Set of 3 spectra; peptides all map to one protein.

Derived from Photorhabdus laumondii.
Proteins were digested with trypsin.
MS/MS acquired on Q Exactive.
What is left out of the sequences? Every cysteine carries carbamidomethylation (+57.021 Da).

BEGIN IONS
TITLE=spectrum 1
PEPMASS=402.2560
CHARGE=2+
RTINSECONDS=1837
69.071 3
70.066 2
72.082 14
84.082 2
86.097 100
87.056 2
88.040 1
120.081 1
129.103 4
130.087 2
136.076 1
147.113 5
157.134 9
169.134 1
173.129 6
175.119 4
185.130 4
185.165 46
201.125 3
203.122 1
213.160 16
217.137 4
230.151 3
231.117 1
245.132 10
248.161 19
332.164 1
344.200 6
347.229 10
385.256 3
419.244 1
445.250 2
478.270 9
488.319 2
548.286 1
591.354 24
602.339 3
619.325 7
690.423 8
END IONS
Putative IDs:
1) IVIMVTK (almost certain)
Labelled peaks:
- V immonium, 72.08
- K-NH3 immonium, 84.08
- L/I immonium, 86.10
- y1-H2O+, 129.10
- y1-NH3+, 130.09
- y1+, 147.11
- VT-CO internal, 173.13
- a2+, 185.17
- VT internal, 201.13
- MV-CO internal, 203.12
- b2+, 213.16
- IM-CO internal, 217.14
- y2-H2O+, 230.15
- MV internal, 231.12
- IM internal, 245.13
- y2+, 248.16
- MVT internal, 332.16
- VIM internal, 344.20
- y3+, 347.23
- IMVT internal, 445.25
- y4+, 478.27
- y5+, 591.35
- y6+, 690.42

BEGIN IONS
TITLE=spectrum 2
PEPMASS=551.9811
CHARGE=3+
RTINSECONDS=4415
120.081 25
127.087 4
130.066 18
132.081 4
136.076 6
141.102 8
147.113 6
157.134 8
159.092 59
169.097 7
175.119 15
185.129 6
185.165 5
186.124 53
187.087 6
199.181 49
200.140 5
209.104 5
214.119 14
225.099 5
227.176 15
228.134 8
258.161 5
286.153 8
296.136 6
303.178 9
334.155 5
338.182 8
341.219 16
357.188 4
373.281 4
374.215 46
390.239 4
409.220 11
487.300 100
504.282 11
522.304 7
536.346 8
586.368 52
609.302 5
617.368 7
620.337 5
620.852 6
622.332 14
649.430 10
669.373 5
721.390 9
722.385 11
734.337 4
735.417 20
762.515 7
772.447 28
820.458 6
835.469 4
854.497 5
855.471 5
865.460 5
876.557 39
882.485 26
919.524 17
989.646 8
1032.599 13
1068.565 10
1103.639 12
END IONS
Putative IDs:
1) NVLSHALFWVLAQR (almost certain)
Labelled peaks:
- F immonium, 120.08
- AL-CO internal, 157.13
- W immonium, 159.09
- y1+, 175.12
- AL internal, 185.13
- a2+, 186.12
- HA internal, 209.10
- b2+, 214.12
- SH internal, 225.10
- y2-NH3+, 286.15
- SHA internal, 296.14
- y2+, 303.18
- FW internal, 334.16
- LSH internal, 338.18
- y3-NH3+, 357.19
- y3+, 374.22
- LSHA internal, 409.22
- y4+, 487.30
- y5+, 586.37
- y10++, 620.85
- b6+, 622.33
- b7+, 735.42
- y6+, 772.45
- a8+, 854.50
- b8-NH3+, 865.46
- b8+, 882.49
- y7+, 919.52
- y8+, 1032.60
- b9+, 1068.57
- y9+, 1103.64

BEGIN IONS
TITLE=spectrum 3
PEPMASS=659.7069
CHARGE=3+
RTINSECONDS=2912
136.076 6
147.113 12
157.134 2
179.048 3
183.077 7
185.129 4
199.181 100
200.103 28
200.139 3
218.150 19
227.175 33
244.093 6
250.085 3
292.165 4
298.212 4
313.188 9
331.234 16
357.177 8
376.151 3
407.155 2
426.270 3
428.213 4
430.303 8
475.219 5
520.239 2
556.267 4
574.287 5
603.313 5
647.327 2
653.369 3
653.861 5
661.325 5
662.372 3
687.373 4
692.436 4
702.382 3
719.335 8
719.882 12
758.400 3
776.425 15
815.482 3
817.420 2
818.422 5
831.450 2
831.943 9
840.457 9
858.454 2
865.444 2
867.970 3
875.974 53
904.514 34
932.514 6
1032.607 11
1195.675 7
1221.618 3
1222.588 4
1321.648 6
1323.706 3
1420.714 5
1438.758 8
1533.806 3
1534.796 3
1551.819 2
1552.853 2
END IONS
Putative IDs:
1) LIAQIDQYKPDYVVLAK (almost certain)
Labelled peaks:
- Y immonium, 136.08
- y1+, 147.11
- IA-CO internal, 157.13
- IA internal, 185.13
- a2+, 199.18
- AQ internal, 200.10
- y2-H2O+, 200.14
- y2+, 218.15
- b2+, 227.18
- DQ internal, 244.09
- YK internal, 292.17
- b3+, 298.21
- IAQ internal, 313.19
- y3+, 331.23
- QID internal, 357.18
- PDY internal, 376.15
- DQY internal, 407.16
- b4+, 426.27
- AQID internal, 428.21
- y4+, 430.30
- PDYV internal, 475.22
- IDQY internal, 520.24
- PDYVV internal, 574.29
- y11-H2O++, 653.37
- y11-NH3++, 653.86
- y11++, 662.37
- PDYVVL internal, 687.37
- y6+, 692.44
- y12++, 719.88
- y13++, 776.43
- y14-H2O++, 831.45
- y14-NH3++, 831.94
- y14++, 840.46
- y15++, 875.97
- y8+, 904.51
- y16++, 932.51
- y9+, 1032.61
- y10+, 1195.68
- y12+, 1438.76

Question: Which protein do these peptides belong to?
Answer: Formyltetrahydrofolate deformylase (purU, A0A6L9JV61).

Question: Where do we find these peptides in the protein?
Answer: IVIMVTK (89-95), LIAQIDQYKPDYVVLAK (154-170), NVLSHALFWVLAQR (258-271).

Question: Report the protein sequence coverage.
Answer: They account for 38 of the protein's 282 residues (13%).